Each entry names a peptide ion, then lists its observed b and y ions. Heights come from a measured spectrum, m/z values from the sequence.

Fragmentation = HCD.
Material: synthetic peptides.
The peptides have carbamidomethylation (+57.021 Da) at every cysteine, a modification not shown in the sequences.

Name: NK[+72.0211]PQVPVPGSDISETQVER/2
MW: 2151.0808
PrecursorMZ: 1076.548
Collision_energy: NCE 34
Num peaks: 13
175.119 18 y1
304.162 4 y2
315.166 26 b2
412.219 9 b3
540.278 5 b4
639.346 6 b5
659.318 9 y12++
961.495 9 y8
1076.522 78 y9
1317.628 40 y12
1513.749 100 y14
1612.818 7 y15
1837.929 6 y17

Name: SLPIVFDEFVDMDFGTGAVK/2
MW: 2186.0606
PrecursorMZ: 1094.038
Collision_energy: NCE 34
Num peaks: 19
147.113 28 y1
201.123 38 b2
246.181 17 y2
298.176 100 b3
317.218 15 y3
374.240 48 y4
411.260 39 b4
475.287 34 y5
532.309 76 y6
679.377 81 y7
794.404 36 y8
925.445 55 y9
1040.472 95 y10
1139.540 58 y11
1286.609 36 y12
1415.651 27 y13
1530.678 50 y14
1677.746 59 y15
1776.815 23 y16

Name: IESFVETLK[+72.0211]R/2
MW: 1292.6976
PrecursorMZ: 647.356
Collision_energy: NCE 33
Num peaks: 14
175.119 14 y1
243.134 34 b2
330.166 14 b3
375.235 7 y2
409.243 1 y6++
477.234 2 b4
488.319 7 y3
526.293 1 y8++
589.367 27 y4
718.409 60 y5
817.478 49 y6
964.546 22 y7
1051.578 100 y8
1180.621 20 y9

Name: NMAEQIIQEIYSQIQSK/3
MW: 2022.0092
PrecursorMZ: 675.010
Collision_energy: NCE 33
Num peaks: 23
147.113 6 y1
181.605 3 y3++
234.145 19 y2
246.091 31 b2
317.128 20 b3
362.203 25 y3
427.224 4 y7++
446.170 15 b4
475.287 27 y4
574.229 32 b5
603.346 11 y5
687.313 55 b6
690.378 61 y6
800.397 19 b7
853.441 100 y7
928.456 7 b8
966.525 29 y8
1057.498 15 b9
1095.568 26 y9
1170.582 3 b10
1223.627 15 y10
1336.711 7 y11
1449.795 2 y12

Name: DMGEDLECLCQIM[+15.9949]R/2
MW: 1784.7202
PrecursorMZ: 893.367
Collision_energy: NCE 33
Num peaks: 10
175.119 87 y1
247.075 100 b2
304.096 64 b3
322.154 52 y2
433.139 38 b4
435.238 43 y3
548.166 34 b5
563.297 43 y4
661.250 13 b6
790.292 11 b7

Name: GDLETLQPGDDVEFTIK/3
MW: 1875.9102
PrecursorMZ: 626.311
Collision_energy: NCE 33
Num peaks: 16
147.113 36 y1
173.056 16 b2
260.197 18 y2
286.140 31 b3
361.245 20 y3
426.229 12 y7++
508.313 38 y4
516.230 19 b5
560.780 55 y10++
629.314 12 b6
637.356 46 y5
736.424 26 y6
851.451 20 y7
966.478 26 y8
1023.499 52 y9
1120.552 100 y10

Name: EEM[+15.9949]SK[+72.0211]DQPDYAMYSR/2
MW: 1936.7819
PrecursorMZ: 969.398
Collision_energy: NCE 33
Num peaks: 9
175.119 68 y1
259.092 30 b2
425.214 24 y3
556.255 28 y4
627.292 21 y5
790.355 24 y6
1002.435 100 y8
1130.494 22 y9
1245.521 25 y10

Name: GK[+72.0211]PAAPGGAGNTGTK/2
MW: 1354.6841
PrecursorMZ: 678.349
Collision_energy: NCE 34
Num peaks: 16
147.113 13 y1
258.145 32 b2
355.198 3 b3
426.235 4 b4
430.217 27 y10++
465.736 6 y11++
497.272 10 b5
549.781 12 y13++
577.294 5 y6
705.353 7 y8
762.374 10 y9
859.427 100 y10
930.464 19 y11
1001.501 10 y12
1098.554 43 y13
1209.586 6 b14

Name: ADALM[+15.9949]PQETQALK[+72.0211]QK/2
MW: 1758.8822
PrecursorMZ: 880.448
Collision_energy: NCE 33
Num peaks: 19
147.113 4 y1
187.071 6 b2
258.108 43 b3
275.171 5 y2
371.193 23 b4
475.287 18 y3
518.228 9 b5
573.312 1 y9++
588.372 11 y4
621.838 12 y10++
659.409 11 y5
695.356 3 y11++
787.467 5 y6
888.515 14 y7
973.430 1 b9
1017.557 11 y8
1145.616 4 y9
1242.669 100 y10
1389.704 6 y11

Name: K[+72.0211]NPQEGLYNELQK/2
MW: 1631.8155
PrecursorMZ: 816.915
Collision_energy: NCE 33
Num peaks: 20
147.113 29 y1
275.171 13 y2
315.166 65 b2
388.255 14 y3
412.219 8 b3
517.298 10 y4
540.278 2 b4
611.309 2 y10++
631.341 21 y5
659.836 61 y11++
669.320 4 b5
726.342 2 b6
794.404 33 y6
839.426 3 b7
907.488 7 y7
964.510 55 y8
1093.552 50 y9
1221.611 11 y10
1318.664 100 y11
1432.707 4 y12

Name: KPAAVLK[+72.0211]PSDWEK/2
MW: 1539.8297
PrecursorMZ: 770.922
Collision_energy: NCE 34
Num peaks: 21
147.113 36 y1
226.155 17 b2
276.155 12 y2
297.192 10 b3
368.229 12 b4
390.753 3 b7++
462.235 20 y3
467.298 14 b5
481.235 4 y7++
577.262 8 y4
580.382 12 b6
761.346 100 y6
780.498 29 b7
961.463 30 y7
1074.547 26 y8
1079.609 13 b10
1173.615 13 y9
1244.652 18 y10
1315.689 13 y11
1394.731 7 b12
1412.742 17 y12